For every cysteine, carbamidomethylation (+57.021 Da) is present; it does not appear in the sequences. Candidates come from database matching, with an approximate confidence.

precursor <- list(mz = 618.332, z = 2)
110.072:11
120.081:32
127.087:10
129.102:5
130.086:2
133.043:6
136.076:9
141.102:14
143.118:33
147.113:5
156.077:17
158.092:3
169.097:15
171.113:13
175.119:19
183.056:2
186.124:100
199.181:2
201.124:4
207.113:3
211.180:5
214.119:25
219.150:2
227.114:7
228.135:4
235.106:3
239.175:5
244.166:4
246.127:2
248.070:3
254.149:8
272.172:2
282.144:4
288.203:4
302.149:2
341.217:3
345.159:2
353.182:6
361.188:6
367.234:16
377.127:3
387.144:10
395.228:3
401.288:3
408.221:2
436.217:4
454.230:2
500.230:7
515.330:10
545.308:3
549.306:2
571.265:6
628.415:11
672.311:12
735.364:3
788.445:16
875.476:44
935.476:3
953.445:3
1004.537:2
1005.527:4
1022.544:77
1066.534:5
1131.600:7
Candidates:
#1 NVFSCINLLR (0.99)
Modified residues: only the fixed ones
Theoretical neutral mass: 1234.6492 Da
Intensity explained: 57%
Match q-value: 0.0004
Residues the ladder does not order: N1-V2
Peak labels:
immonium F: 120.08
immonium C(cam): 133.04
y1-NH3: 158.09
y1: 175.12
a2: 186.12
int FS-CO: 207.11
b2: 214.12
int IN: 228.14
int FS: 235.11
int SC: 248.07
y2: 288.20
int INL: 341.22
b3: 361.19
y3: 401.29
y4: 515.33
y5: 628.42
y6: 788.45
y7: 875.48
y8-H2O: 1004.54
y8-NH3: 1005.53
y8: 1022.54

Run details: Species listed for the study: Spodoptera frugiperda and Trichoplusia ni. Sample conditions: strain: Sf21; material: cells; extract: tryptic peptides, high pH reversed-phase prefractionated; method: MaxQuant Andromeda peak list, HCD FTMS. Cleaved with trypsin. Fragment peaks have been charge-reduced to 1+ wherever their charge could be determined.